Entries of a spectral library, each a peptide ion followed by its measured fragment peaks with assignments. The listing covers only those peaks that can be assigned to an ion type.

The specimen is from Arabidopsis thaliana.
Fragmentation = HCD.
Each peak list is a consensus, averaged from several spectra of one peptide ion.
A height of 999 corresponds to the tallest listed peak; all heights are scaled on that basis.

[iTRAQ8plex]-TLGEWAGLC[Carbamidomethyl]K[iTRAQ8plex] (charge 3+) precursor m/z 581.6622
159.0912  999 immonium W
705.4048  320 b4
451.3128  216 y1
576.3615  178 b3
406.2560  158 b1
133.0425  152 immonium C(cam)
677.4101  130 a4
611.3419  109 y2
519.3378  92 b2
305.2077  72 tag ion
1019.5441  67 b7
891.4905  39 b5
How sure: very strong, 99%